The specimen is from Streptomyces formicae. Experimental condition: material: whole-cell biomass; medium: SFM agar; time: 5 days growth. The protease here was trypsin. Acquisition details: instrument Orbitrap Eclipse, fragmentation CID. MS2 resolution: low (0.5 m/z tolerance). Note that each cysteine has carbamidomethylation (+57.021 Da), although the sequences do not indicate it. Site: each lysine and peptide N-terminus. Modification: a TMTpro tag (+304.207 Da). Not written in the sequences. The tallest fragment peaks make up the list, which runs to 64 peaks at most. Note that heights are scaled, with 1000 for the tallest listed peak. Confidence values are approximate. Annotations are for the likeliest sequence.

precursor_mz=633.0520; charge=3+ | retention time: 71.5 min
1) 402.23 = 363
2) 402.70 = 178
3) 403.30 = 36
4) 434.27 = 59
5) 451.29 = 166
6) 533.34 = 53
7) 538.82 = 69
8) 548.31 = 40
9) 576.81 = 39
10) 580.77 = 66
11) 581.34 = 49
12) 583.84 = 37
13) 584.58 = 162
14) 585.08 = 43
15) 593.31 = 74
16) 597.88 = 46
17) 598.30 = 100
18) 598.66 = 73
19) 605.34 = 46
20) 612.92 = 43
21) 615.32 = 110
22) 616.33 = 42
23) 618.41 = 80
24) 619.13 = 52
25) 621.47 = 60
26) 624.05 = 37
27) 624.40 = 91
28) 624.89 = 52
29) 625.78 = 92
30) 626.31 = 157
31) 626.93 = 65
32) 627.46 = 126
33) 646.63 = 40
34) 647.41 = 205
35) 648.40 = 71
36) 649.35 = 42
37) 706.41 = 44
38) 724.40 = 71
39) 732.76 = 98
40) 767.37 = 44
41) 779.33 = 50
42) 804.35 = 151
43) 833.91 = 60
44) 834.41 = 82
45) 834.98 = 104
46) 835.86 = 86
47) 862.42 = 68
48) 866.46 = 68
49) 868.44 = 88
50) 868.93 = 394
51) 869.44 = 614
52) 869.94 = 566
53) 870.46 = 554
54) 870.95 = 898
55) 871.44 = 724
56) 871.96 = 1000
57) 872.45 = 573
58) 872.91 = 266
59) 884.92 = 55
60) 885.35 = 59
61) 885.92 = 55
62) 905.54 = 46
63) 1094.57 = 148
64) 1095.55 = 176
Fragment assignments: y1+ +K = 451.29; y3+ +PV = 647.41; y4++ +R = 402.23; y10++ = 732.76; b4+ = 767.37; b5+ +V = 866.46; b7+ +LD = 1094.57; b8++ +R = 626.31; y3+ 13C = 648.40
Proposed peptide: EVYAVLDRPVK
Probability correct: 90%
Other possibilities: none
Modifications: only the fixed ones; Formula: C75[13C]14H147N17[15N]4O23; Calculated mass: 1896.1330 Da; Cleavages seen: 6 of 10; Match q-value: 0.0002; Protein: Abasic site processing protein (KY5_5340, A0A291QFM3); Residues the ladder does not order: V2-A4, L6-D7, P9-V10